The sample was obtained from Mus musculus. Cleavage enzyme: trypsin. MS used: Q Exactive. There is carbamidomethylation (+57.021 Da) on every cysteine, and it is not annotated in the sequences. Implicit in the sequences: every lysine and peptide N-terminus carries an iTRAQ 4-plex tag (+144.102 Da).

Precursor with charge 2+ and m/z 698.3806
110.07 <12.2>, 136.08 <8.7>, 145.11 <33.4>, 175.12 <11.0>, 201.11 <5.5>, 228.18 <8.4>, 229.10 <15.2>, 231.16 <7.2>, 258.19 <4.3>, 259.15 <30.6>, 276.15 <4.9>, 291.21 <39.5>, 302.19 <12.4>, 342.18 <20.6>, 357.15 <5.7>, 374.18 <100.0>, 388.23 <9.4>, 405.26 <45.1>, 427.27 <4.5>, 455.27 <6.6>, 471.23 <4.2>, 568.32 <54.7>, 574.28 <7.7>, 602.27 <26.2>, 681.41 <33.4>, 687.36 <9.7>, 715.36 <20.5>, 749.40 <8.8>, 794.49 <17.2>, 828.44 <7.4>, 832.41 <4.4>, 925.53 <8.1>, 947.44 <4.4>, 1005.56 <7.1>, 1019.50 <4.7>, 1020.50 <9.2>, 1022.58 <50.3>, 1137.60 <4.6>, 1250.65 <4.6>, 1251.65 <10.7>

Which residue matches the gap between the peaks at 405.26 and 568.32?
The separation is 163.06, consistent with tyrosine (Y) at residue mass 163.06.

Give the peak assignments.
291.21 y1 +K; 405.26 y2 +N; 568.32 y3 +Y; 681.41 y4 +L; 794.49 y5 +L; 925.53 y6 +M; 1022.58 y7 +P; 1137.60 y8 +D; 259.15 b1 +N; 374.18 b2 +D; 471.23 b3 +P; 602.27 b4 +M; 715.36 b5 +L; 828.44 b6 +L; 388.23 y2-NH3; 1005.56 y7-NH3; 357.15 b2-NH3; 231.16 a1; 574.28 a4; 687.36 a5; 201.11 internal-PM-CO; 229.10 internal-PM; 342.18 internal-PML; 455.27 internal-PMLL; 136.08 immonium Y; 145.11 intact tag

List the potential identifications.
NDPMLLYNK
Confidence: 99%